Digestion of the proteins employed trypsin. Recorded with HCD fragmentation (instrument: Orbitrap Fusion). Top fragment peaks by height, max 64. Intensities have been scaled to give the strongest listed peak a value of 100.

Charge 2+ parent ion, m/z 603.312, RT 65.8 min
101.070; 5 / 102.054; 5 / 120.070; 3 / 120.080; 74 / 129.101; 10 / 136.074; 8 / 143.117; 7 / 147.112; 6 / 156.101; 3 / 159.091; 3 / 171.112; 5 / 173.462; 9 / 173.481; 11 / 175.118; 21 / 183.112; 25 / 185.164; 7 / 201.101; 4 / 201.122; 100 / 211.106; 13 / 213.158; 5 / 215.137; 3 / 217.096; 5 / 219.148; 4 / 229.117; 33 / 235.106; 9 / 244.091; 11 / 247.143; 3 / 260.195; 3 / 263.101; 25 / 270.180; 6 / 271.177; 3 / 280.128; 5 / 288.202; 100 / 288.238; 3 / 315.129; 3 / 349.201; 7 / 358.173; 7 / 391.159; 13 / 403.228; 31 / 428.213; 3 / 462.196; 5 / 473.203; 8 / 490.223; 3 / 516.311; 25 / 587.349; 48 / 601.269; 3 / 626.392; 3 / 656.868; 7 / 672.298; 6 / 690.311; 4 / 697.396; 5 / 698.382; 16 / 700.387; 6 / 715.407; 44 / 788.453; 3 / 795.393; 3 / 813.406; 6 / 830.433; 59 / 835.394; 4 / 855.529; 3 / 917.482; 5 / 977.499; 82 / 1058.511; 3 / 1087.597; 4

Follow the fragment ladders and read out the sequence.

Precursor neutral mass is 1204.609 Da (m/z 603.312, charge state 2+).

y series, read from the C-terminus, starting from water plus a proton (19.018):
y1 175.118: +156.100 = R
y2 288.202: +113.084 = L/I
y3 403.228: +115.026 = D
y4 516.311: +113.083 = L/I
y5 587.349: +71.038 = A
y6 715.407: +128.058 = Q
y7 830.433: +115.026 = D
y8 977.499: +147.066 = F
Step from the last y ion to MH+: 228.12 = possibly D + L/I, or E + V (order not shown)

With a proton (1.007) as the starting point, the b ladder from the N-terminus reads:
b2 229.117: +228.110 = possibly D + L/I, or E + V, or M + P (order not shown)
b(n) 690.311: +461.194 = a stretch that the mass alone does not identify

Partial sequence: [gap 228.110]FDQALDLR. I and L are not distinguished.

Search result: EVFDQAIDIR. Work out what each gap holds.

228.110 Da is EV, whose residues add up to 228.111.
Peptide mass: 1204.609 Da (calculated).

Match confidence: 0.99
Fragment ions: 175.118 y_1, 288.202 y_2, 403.228 y_3, 516.311 y_4, 587.349 y_5, 715.407 y_6, 830.433 y_7, 977.499 y_8, 229.117 b_2, 690.311 b_6, 271.177 y_2-NH3, 697.396 y_6-H2O, 698.382 y_6-NH3, 349.201 y_6-H2O^2, 813.406 y_7-NH3, 211.106 b_2-H2O, 358.173 b_3-H2O, 473.203 b_4-H2O, 672.298 b_6-H2O, 102.054 a_1, 201.122 a_2, 219.148 int. VF-CO, 235.106 int. FD-CO, 244.091 int. DQ, 247.143 int. VF, 263.101 int. FD, 315.129 int. DQA, 391.159 int. FDQ, 428.213 int. DQAI, 462.196 int. FDQA, 490.223 int. VFDQ, 101.070 imm Q, 120.080 imm F